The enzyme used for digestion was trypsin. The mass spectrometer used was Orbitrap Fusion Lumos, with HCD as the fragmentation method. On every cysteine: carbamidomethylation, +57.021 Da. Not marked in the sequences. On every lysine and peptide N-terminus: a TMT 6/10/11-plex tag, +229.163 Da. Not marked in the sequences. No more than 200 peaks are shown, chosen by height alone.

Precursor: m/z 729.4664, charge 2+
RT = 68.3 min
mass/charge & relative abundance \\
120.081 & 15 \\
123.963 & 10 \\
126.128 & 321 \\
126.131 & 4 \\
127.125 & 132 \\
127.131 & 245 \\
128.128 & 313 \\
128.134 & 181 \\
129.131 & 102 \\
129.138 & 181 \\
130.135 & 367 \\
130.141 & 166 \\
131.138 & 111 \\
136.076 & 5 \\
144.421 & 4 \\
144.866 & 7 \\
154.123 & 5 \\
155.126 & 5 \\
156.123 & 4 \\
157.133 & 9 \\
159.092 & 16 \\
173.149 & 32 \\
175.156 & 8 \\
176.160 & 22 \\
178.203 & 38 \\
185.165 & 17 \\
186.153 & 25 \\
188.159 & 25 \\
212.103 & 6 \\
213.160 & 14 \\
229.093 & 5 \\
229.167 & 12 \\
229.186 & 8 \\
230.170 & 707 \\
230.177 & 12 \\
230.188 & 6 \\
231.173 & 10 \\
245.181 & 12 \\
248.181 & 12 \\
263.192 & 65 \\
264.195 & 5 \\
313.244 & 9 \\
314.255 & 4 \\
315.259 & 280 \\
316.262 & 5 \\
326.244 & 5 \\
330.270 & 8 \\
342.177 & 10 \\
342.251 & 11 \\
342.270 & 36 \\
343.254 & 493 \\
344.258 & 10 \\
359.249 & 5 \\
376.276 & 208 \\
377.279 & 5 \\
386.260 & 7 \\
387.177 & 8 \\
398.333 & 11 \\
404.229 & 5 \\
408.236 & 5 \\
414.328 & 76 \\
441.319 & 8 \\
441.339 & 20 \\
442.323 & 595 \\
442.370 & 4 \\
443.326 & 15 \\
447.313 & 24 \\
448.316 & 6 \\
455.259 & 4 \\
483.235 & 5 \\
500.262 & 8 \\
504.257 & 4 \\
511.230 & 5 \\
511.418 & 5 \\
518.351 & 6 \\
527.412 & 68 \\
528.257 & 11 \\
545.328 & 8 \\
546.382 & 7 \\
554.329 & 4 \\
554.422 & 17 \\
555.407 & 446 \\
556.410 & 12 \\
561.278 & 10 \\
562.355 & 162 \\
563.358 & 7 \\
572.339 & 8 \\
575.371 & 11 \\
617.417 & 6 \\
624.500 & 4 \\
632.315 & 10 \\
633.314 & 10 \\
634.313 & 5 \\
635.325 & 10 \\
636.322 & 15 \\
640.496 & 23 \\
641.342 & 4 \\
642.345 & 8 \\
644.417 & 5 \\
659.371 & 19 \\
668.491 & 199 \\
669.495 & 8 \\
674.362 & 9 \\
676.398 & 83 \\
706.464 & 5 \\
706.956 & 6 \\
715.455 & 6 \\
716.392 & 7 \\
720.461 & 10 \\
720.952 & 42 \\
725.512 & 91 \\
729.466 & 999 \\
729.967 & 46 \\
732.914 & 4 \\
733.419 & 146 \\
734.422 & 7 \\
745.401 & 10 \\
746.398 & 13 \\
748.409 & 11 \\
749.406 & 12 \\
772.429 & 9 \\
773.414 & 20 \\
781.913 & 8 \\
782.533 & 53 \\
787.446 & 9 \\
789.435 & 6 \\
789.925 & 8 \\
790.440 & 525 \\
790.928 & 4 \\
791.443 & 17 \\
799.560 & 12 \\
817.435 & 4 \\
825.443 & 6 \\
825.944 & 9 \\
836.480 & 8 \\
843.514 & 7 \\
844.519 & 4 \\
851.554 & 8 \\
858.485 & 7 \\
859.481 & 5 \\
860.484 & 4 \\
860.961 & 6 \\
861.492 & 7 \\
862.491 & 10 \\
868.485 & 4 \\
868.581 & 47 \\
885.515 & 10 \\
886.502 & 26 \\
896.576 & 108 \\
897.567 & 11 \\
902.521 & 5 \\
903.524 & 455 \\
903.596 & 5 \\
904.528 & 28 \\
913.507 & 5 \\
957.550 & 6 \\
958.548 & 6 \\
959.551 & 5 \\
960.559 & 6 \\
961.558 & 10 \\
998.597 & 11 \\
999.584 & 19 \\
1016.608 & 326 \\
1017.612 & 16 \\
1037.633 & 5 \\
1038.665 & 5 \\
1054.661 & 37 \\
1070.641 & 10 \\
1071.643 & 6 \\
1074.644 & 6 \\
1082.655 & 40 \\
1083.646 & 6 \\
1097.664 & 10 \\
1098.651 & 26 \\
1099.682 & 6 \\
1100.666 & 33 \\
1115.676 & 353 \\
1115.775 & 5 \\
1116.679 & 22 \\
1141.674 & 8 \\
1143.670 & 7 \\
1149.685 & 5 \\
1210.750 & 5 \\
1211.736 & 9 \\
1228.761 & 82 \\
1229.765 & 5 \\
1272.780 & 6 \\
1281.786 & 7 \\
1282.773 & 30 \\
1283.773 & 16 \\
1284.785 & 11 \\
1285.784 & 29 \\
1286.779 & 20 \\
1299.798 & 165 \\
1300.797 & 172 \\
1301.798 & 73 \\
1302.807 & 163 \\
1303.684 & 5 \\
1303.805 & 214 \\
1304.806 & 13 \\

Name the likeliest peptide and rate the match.
IVILGGNWK, 99%

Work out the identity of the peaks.
126.128: reporter
126.131: reporter
127.125: reporter
127.131: reporter
128.128: reporter
128.134: reporter
129.131: reporter
129.138: reporter
130.135: reporter
130.141: reporter
131.138: reporter
159.092: immonium W
185.165: VI-CO internal
213.160: VI internal
229.093: GGN internal
230.170: cleaved tag
231.173: cleaved tag M+1
315.259: a1+
316.262: a1+ M+1
326.244: VIL internal
342.177: LGGN internal
343.254: b1+
344.258: b1+ M+1
359.249: y1-NH3+
376.276: y1+
377.279: y1+ M+1
414.328: a2+
442.323: b2+
443.326: b2+ M+1
527.412: a3+
545.328: y2-NH3+
555.407: b3+
556.410: b3+ M+1
562.355: y2+
563.358: y2+ M+1
640.496: a4+
659.371: y3-NH3+
668.491: b4+
669.495: b4+ M+1
676.398: y3+
716.392: y4-NH3+
720.461: parent-H2O++
720.952: parent-NH3++
725.512: b5+
729.466: parent++
729.967: parent++ M+1
733.419: y4+
734.422: y4+ M+1
773.414: y5-NH3+
782.533: b6+
790.440: y5+
791.443: y5+ M+1
868.581: a7+
886.502: y6-NH3+
896.576: b7+
903.524: y6+
904.528: y6+ M+1
999.584: y7-NH3+
1016.608: y7+
1017.612: y7+ M+1
1054.661: a8+
1082.655: b8+
1098.651: y8-NH3+
1115.676: y8+
1116.679: y8+ M+1

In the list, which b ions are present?
b1, b2, b3, b4, b5, b6, b7 and b8.

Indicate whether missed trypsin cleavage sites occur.
The peptide contains none.

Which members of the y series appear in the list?
y1, y2, y3, y4, y5, y6, y7 and y8.

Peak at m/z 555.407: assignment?
The ion observed at m/z 555.407 is b3+. It represents the first 3 residues (IVI), charge 1+.